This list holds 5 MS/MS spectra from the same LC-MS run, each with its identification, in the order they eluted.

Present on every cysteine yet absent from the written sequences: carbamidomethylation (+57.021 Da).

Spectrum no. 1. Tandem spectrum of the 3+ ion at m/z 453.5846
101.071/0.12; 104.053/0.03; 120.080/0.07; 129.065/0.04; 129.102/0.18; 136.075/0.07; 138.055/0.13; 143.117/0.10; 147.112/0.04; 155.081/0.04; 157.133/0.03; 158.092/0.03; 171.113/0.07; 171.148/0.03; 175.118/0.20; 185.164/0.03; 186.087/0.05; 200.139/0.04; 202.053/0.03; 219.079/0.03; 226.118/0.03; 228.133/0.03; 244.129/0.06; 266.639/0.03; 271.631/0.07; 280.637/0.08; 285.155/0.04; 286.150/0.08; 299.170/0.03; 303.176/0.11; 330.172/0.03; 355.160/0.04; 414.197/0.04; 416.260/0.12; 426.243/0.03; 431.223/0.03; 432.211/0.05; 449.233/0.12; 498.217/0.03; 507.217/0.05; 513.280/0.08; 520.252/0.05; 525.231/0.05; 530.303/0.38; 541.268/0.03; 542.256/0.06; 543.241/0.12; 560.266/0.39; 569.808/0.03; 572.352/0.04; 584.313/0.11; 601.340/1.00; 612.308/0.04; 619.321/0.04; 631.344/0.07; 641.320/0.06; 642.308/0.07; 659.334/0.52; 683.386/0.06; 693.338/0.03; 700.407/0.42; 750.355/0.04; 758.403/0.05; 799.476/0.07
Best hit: KDSTQVVANLQR - very strong
Marked peaks:
101.071/0.12 <imm. Q>; 104.053/0.03 <?>; 120.080/0.07 <?>; 129.065/0.04 <?>; 129.102/0.18 <?>; 136.075/0.07 <?>; 138.055/0.13 <?>; 143.117/0.10 <int(VA-CO)>; 147.112/0.04 <?>; 155.081/0.04 <?>; 157.133/0.03 <?>; 158.092/0.03 <y1-NH3>; 171.113/0.07 <int(VA)>; 171.148/0.03 <?>; 175.118/0.20 <y1>; 185.164/0.03 <?>; 186.087/0.05 <int(AN)>; 200.139/0.04 <int(QV-CO)>; 202.053/0.03 <?>; 219.079/0.03 <?>; 226.118/0.03 <b2-H2O>; 228.133/0.03 <int(QV)>; 244.129/0.06 <b2>; 266.639/0.03 <?>; 271.631/0.07 <b5-H2O++>; 280.637/0.08 <b5++>; 285.155/0.04 <int(VAN)>; 286.150/0.08 <y2-NH3>; 299.170/0.03 <int(ANL)>; 303.176/0.11 <y2>; 330.172/0.03 <b6++>; 355.160/0.04 <?>; 414.197/0.04 <b4-H2O>; 416.260/0.12 <y3>; 426.243/0.03 <?>; 431.223/0.03 <?>; 432.211/0.05 <b4>; 449.233/0.12 <?>; 498.217/0.03 <?>; 507.217/0.05 <?>; 513.280/0.08 <y4-NH3>; 520.252/0.05 <?>; 525.231/0.05 <?>; 530.303/0.38 <y4>; 541.268/0.03 <?>; 542.256/0.06 <b5-H2O>; 543.241/0.12 <b5-NH3>; 560.266/0.39 <b5>; 569.808/0.03 <?>; 572.352/0.04 <?>; 584.313/0.11 <y5-NH3>; 601.340/1.00 <y5>; 612.308/0.04 <?>; 619.321/0.04 <?>; 631.344/0.07 <a6>; 641.320/0.06 <b6-H2O>; 642.308/0.07 <b6-NH3>; 659.334/0.52 <b6>; 683.386/0.06 <y6-NH3>; 693.338/0.03 <?>; 700.407/0.42 <y6>; 750.355/0.04 <?>; 758.403/0.05 <b7>; 799.476/0.07 <y7>

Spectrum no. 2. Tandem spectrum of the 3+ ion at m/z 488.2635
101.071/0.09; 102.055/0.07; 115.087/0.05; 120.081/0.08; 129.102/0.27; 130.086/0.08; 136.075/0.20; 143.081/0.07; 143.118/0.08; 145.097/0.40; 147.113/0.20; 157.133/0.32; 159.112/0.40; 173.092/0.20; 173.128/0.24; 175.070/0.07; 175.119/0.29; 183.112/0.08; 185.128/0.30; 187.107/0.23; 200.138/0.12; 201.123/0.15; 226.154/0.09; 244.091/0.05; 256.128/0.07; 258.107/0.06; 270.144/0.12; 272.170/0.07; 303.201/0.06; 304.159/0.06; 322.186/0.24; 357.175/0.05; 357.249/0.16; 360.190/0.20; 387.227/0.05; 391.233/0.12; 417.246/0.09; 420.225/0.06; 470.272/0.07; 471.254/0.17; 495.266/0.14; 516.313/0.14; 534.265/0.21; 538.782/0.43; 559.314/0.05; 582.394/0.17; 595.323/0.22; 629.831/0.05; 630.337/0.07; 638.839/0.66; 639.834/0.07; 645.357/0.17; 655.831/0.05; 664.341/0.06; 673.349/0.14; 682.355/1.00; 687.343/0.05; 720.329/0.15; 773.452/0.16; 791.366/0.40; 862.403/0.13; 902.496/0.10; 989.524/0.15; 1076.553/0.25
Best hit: VSSLSSEKEVLER - very strong
Marked peaks:
101.071/0.09 <?>; 102.055/0.07 <imm. E>; 115.087/0.05 <?>; 120.081/0.08 <?>; 129.102/0.27 <?>; 130.086/0.08 <?>; 136.075/0.20 <?>; 143.081/0.07 <?>; 143.118/0.08 <?>; 145.097/0.40 <?>; 147.113/0.20 <?>; 157.133/0.32 <?>; 159.112/0.40 <a2>; 173.092/0.20 <?>; 173.128/0.24 <int(SL-CO)>; 175.070/0.07 <int(SS)>; 175.119/0.29 <y1>; 183.112/0.08 <int(SL-H2O)>; 185.128/0.30 <?>; 187.107/0.23 <b2>; 200.138/0.12 <?>; 201.123/0.15 <int(SL)>; 226.154/0.09 <?>; 244.091/0.05 <?>; 256.128/0.07 <b3-H2O>; 258.107/0.06 <?>; 270.144/0.12 <?>; 272.170/0.07 <?>; 303.201/0.06 <?>; 304.159/0.06 <y2>; 322.186/0.24 <?>; 357.175/0.05 <?>; 357.249/0.16 <?>; 360.190/0.20 <?>; 387.227/0.05 <b4>; 391.233/0.12 <?>; 417.246/0.09 <y3>; 420.225/0.06 <?>; 470.272/0.07 <?>; 471.254/0.17 <?>; 495.266/0.14 <y8++>; 516.313/0.14 <y4>; 534.265/0.21 <?>; 538.782/0.43 <y9++>; 559.314/0.05 <?>; 582.394/0.17 <?>; 595.323/0.22 <y10++>; 629.831/0.05 <y11-H2O++>; 630.337/0.07 <y11-H2O++ 13C>; 638.839/0.66 <y11++>; 639.834/0.07 <?>; 645.357/0.17 <y5>; 655.831/0.05 <?>; 664.341/0.06 <?>; 673.349/0.14 <y12-H2O++>; 682.355/1.00 <y12++>; 687.343/0.05 <?>; 720.329/0.15 <?>; 773.452/0.16 <y6>; 791.366/0.40 <?>; 862.403/0.13 <?>; 902.496/0.10 <y7>; 989.524/0.15 <y8>; 1076.553/0.25 <y9>
Apparently also in the isolation window: LAAGEPDFR (2+, m/z 488.25): 185.128: b2; 322.186: y2; 534.265: y4; 720.329: y6; 791.366: y7; 862.403: y8

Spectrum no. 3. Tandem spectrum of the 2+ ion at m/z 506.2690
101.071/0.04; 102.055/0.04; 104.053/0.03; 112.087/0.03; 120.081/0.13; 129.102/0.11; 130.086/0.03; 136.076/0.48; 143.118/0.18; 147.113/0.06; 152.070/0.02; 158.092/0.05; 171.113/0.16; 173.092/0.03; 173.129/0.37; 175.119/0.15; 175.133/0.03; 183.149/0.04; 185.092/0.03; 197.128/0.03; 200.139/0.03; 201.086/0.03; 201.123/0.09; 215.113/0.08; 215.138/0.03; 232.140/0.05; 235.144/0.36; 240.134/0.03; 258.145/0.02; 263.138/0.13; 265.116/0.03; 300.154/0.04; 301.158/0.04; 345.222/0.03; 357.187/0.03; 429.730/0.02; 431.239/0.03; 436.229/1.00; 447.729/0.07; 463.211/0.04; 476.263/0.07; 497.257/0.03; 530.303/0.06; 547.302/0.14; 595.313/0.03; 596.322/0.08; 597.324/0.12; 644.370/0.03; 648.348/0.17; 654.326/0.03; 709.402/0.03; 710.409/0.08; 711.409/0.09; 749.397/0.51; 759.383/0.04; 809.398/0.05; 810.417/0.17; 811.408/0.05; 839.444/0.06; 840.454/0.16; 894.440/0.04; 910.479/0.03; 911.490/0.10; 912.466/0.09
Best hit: VYTTAMIGR - very strong
Marked peaks:
101.071/0.04 <?>; 102.055/0.04 <?>; 104.053/0.03 <imm. M>; 112.087/0.03 <imm. R-NH3>; 120.081/0.13 <?>; 129.102/0.11 <?>; 130.086/0.03 <?>; 136.076/0.48 <imm. Y>; 143.118/0.18 <?>; 147.113/0.06 <?>; 152.070/0.02 <?>; 158.092/0.05 <y1-NH3>; 171.113/0.16 <?>; 173.092/0.03 <?>; 173.129/0.37 <?>; 175.119/0.15 <y1>; 175.133/0.03 <?>; 183.149/0.04 <?>; 185.092/0.03 <?>; 197.128/0.03 <?>; 200.139/0.03 <?>; 201.086/0.03 <?>; 201.123/0.09 <?>; 215.113/0.08 <y2-NH3>; 215.138/0.03 <?>; 232.140/0.05 <y2>; 235.144/0.36 <a2>; 240.134/0.03 <?>; 258.145/0.02 <?>; 263.138/0.13 <b2>; 265.116/0.03 <?>; 300.154/0.04 <?>; 301.158/0.04 <?>; 345.222/0.03 <y3>; 357.187/0.03 <?>; 429.730/0.02 <?>; 431.239/0.03 <?>; 436.229/1.00 <?>; 447.729/0.07 <y8-H2O++>; 463.211/0.04 <?>; 476.263/0.07 <y4>; 497.257/0.03 <p-H2O++>; 530.303/0.06 <?>; 547.302/0.14 <y5>; 595.313/0.03 <?>; 596.322/0.08 <?>; 597.324/0.12 <?>; 644.370/0.03 <?>; 648.348/0.17 <y6>; 654.326/0.03 <?>; 709.402/0.03 <?>; 710.409/0.08 <?>; 711.409/0.09 <?>; 749.397/0.51 <y7>; 759.383/0.04 <?>; 809.398/0.05 <?>; 810.417/0.17 <?>; 811.408/0.05 <?>; 839.444/0.06 <?>; 840.454/0.16 <?>; 894.440/0.04 <y8-H2O>; 910.479/0.03 <?>; 911.490/0.10 <?>; 912.466/0.09 <y8>

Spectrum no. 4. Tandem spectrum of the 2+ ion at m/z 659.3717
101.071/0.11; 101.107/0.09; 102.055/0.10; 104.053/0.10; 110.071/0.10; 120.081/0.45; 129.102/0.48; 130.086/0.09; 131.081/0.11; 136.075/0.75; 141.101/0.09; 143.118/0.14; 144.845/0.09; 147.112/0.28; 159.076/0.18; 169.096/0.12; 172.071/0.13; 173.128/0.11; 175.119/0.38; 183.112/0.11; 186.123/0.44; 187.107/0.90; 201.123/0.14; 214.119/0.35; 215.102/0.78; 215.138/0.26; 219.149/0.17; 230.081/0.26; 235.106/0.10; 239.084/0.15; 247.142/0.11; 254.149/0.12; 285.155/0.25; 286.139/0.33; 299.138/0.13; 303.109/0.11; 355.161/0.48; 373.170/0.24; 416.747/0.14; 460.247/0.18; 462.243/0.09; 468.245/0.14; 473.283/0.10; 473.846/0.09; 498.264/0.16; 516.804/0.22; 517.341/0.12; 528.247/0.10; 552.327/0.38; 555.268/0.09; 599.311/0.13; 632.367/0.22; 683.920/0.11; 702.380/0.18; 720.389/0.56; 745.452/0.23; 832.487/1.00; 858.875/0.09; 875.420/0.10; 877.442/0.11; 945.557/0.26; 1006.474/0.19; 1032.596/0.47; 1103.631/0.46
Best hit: DVASISIDTIRK - very strong
Marked peaks:
101.071/0.11 <?>; 101.107/0.09 <imm. K>; 102.055/0.10 <?>; 104.053/0.10 <?>; 110.071/0.10 <?>; 120.081/0.45 <?>; 129.102/0.48 <y1-H2O>; 130.086/0.09 <y1-NH3>; 131.081/0.11 <int(AS-CO)>; 136.075/0.75 <?>; 141.101/0.09 <?>; 143.118/0.14 <?>; 144.845/0.09 <?>; 147.112/0.28 <y1>; 159.076/0.18 <int(AS)>; 169.096/0.12 <?>; 172.071/0.13 <?>; 173.128/0.11 <int(SI-CO)>; 175.119/0.38 <?>; 183.112/0.11 <int(SI-H2O)>; 186.123/0.44 <?>; 187.107/0.90 <a2>; 201.123/0.14 <int(SI)>; 214.119/0.35 <?>; 215.102/0.78 <b2>; 215.138/0.26 <int(TI)>; 219.149/0.17 <?>; 230.081/0.26 <?>; 235.106/0.10 <?>; 239.084/0.15 <?>; 247.142/0.11 <?>; 254.149/0.12 <?>; 285.155/0.25 <?>; 286.139/0.33 <b3>; 299.138/0.13 <?>; 303.109/0.11 <?>; 355.161/0.48 <b4-H2O>; 373.170/0.24 <b4>; 416.747/0.14 <y7++>; 460.247/0.18 <?>; 462.243/0.09 <?>; 468.245/0.14 <b5-H2O>; 473.283/0.10 <y8++>; 473.846/0.09 <?>; 498.264/0.16 <?>; 516.804/0.22 <y9++>; 517.341/0.12 <y4>; 528.247/0.10 <?>; 552.327/0.38 <y10++>; 555.268/0.09 <b6-H2O>; 599.311/0.13 <?>; 632.367/0.22 <y5>; 683.920/0.11 <?>; 702.380/0.18 <?>; 720.389/0.56 <?>; 745.452/0.23 <y6>; 832.487/1.00 <y7>; 858.875/0.09 <?>; 875.420/0.10 <?>; 877.442/0.11 <?>; 945.557/0.26 <y8>; 1006.474/0.19 <?>; 1032.596/0.47 <y9>; 1103.631/0.46 <y10>

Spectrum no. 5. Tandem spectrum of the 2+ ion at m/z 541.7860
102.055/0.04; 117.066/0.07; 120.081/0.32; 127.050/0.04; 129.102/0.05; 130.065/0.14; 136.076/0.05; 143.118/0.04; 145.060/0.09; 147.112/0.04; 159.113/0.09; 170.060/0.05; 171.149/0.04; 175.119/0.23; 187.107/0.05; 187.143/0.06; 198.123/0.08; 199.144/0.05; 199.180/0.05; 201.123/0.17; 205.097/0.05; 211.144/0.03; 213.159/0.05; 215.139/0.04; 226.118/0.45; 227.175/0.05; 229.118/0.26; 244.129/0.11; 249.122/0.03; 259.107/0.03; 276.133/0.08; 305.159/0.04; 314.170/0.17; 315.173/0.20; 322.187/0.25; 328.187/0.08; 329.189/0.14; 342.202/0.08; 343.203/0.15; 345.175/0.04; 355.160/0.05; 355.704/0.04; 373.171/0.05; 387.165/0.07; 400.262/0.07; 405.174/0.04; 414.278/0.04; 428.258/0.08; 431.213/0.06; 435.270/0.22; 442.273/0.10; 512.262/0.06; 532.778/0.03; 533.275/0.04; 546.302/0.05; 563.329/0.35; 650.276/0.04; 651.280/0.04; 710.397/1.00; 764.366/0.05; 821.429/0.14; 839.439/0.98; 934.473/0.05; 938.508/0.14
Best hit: GSVEFQIFR - very strong
Marked peaks:
102.055/0.04 <imm. E>; 117.066/0.07 <a2>; 120.081/0.32 <imm. F>; 127.050/0.04 <b2-H2O>; 129.102/0.05 <?>; 130.065/0.14 <?>; 136.076/0.05 <?>; 143.118/0.04 <?>; 145.060/0.09 <b2>; 147.112/0.04 <?>; 159.113/0.09 <int(SV-CO)>; 170.060/0.05 <?>; 171.149/0.04 <?>; 175.119/0.23 <y1>; 187.107/0.05 <int(SV)>; 187.143/0.06 <?>; 198.123/0.08 <?>; 199.144/0.05 <?>; 199.180/0.05 <?>; 201.123/0.17 <int(VE-CO)>; 205.097/0.05 <?>; 211.144/0.03 <?>; 213.159/0.05 <?>; 215.139/0.04 <?>; 226.118/0.45 <b3-H2O>; 227.175/0.05 <?>; 229.118/0.26 <int(VE)>; 244.129/0.11 <b3>; 249.122/0.03 <?>; 259.107/0.03 <?>; 276.133/0.08 <int(FQ)>; 305.159/0.04 <y2-NH3>; 314.170/0.17 <?>; 315.173/0.20 <?>; 322.187/0.25 <y2>; 328.187/0.08 <?>; 329.189/0.14 <?>; 342.202/0.08 <?>; 343.203/0.15 <?>; 345.175/0.04 <a4>; 355.160/0.05 <b4-H2O>; 355.704/0.04 <y5++>; 373.171/0.05 <b4>; 387.165/0.07 <int(EFQ-H2O)>; 400.262/0.07 <?>; 405.174/0.04 <int(EFQ)>; 414.278/0.04 <?>; 428.258/0.08 <?>; 431.213/0.06 <?>; 435.270/0.22 <y3>; 442.273/0.10 <?>; 512.262/0.06 <?>; 532.778/0.03 <p-H2O++>; 533.275/0.04 <p-NH3++>; 546.302/0.05 <y4-NH3>; 563.329/0.35 <y4>; 650.276/0.04 <?>; 651.280/0.04 <?>; 710.397/1.00 <y5>; 764.366/0.05 <?>; 821.429/0.14 <y6-H2O>; 839.439/0.98 <y6>; 934.473/0.05 <?>; 938.508/0.14 <y7>

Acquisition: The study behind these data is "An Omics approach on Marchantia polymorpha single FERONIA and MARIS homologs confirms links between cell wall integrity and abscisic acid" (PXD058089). Species sampled: Marchantia polymorpha. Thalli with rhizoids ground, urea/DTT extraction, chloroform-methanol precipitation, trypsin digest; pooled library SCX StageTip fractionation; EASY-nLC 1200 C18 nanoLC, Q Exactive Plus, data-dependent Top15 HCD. Sample details: run type: fraction series; material: thallus with rhizoids; pooled conditions: Tak-1, Tak-2, Mpfer-1, Mpmri-1; extract: strong cation exchange fractionation; fraction: SCX fraction 7. Protease: trypsin. These are HCD spectra acquired on Q Exactive Plus.